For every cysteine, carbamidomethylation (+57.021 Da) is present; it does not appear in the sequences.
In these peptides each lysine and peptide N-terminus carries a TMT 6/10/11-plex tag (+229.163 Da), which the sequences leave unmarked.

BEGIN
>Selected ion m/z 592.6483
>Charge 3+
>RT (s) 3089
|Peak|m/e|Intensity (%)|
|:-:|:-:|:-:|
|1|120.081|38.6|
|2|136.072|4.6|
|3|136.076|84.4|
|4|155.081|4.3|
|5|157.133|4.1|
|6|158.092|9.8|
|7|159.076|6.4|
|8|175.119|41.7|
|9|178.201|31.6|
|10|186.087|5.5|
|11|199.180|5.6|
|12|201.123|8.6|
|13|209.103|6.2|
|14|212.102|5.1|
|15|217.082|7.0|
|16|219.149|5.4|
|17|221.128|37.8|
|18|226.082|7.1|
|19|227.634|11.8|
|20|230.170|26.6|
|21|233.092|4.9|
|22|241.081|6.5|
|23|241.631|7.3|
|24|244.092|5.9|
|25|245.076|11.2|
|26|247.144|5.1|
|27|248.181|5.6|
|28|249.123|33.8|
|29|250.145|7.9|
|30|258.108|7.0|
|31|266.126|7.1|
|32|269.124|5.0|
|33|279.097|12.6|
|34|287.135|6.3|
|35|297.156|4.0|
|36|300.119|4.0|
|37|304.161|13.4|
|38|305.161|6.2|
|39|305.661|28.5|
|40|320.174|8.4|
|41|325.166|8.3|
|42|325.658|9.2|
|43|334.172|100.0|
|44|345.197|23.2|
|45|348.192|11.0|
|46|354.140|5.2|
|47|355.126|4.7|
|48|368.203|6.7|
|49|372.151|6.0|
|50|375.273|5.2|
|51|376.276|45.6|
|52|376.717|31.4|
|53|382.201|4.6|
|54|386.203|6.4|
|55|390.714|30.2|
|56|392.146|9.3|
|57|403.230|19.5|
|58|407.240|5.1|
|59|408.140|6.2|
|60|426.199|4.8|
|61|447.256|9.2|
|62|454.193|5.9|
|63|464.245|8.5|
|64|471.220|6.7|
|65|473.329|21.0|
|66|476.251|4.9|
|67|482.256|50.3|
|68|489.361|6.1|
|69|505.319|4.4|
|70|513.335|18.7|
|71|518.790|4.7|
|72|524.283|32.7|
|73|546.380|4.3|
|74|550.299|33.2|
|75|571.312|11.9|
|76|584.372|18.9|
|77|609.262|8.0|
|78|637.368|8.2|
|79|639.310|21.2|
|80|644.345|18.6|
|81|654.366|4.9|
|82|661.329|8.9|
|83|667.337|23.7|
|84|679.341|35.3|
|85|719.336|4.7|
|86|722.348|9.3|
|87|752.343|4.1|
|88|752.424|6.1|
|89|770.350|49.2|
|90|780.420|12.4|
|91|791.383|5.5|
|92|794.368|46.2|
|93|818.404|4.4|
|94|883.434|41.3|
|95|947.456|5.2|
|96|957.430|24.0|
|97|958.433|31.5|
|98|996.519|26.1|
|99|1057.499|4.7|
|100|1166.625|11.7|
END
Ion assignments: 175.119 (y1) | 524.283 (y4) | 639.310 (y5) | 770.350 (y6) | 883.434 (y7) | 996.519 (y8) | 1166.625 (y10) | 345.197 (b1) | 482.256 (b2) | 241.631 (b2++) | 305.661 (b3++) | 667.337 (b4) | 334.172 (b4++) | 780.420 (b5) | 390.714 (b5++) | 447.256 (b6++) | 158.092 (y1-NH3) | 305.161 (y2-NH3) | 752.343 (y6-H2O) | 464.245 (b2-H2O) | 325.166 (b4-H2O++) | 325.658 (b4-NH3++) | 382.201 (b5-NH3++) | 752.424 (a5) | 120.081 (imm. F) | 230.170 (cleaved tag)
Best candidate: N(+0.98)HQGLLLMDTTFR
Confidence in the match: 0.99
Modifications: deamidation on N1
Chemical formula: C75[13C]4H127N20[15N]O23S
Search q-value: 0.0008
Measured neutral mass: 1774.923 Da

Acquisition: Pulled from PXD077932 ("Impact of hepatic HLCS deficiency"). Organism: Mus musculus. Sample details: run type: fraction series; material: liver; genotype: Hlcs floxed; time: 24 h fasted; tmt mix: eGFP-injected control and iCre-injected Hlcs liver knockout; fraction: 2. Digestion of the proteins employed trypsin. Precursors were fragmented using HCD; instrument: Orbitrap Fusion Lumos.